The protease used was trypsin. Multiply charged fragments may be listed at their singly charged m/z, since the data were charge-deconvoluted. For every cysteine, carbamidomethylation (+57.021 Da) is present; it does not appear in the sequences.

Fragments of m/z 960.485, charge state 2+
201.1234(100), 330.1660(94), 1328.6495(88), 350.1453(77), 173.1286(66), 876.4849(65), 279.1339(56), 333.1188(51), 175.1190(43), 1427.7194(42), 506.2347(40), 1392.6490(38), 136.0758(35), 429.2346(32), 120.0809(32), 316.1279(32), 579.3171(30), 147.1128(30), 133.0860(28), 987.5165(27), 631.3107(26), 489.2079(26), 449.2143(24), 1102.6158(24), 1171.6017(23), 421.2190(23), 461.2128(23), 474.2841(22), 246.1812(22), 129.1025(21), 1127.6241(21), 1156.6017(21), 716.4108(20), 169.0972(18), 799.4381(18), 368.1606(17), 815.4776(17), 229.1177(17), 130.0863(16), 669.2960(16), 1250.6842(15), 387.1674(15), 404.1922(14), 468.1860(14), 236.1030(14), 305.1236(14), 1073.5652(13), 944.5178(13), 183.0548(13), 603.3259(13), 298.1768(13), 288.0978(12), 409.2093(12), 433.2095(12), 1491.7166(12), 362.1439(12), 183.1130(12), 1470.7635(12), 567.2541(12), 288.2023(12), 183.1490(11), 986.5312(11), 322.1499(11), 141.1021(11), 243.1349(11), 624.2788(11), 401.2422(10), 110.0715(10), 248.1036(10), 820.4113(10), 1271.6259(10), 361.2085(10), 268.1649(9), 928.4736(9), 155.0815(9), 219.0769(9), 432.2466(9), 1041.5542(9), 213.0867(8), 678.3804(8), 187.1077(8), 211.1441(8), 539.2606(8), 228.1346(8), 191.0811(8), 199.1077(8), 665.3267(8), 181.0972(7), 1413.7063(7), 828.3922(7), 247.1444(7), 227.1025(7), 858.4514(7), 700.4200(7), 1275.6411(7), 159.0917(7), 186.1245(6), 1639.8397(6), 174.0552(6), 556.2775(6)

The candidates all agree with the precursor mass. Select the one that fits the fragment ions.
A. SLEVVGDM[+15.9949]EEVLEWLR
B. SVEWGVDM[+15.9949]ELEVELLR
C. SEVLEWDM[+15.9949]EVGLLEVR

A, that is, SLEVVGDM[+15.9949]EEVLEWLR. Matches (b and y ions) = 13 for A, 3 for B and 3 for C.

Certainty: good, 90%
Peak labels:
  159.09 imm(W)
  173.13 a2
  175.12 y1
  183.11 b2-H2O
  201.12 b2
  288.20 y2
  330.17 b3
  401.24 a4
  429.23 b4
  474.28 y3
  603.33 y4
  716.41 y5
  815.48 y6
  928.47 precursor-CH4SO++
  944.52 y7
  1073.57 y8
  1156.60 y9-CH4SO
  1271.63 y10-CH4SO
  1328.65 y11-CH4SO
  1392.65 y11
  1427.72 y12-CH4SO
  1491.72 y12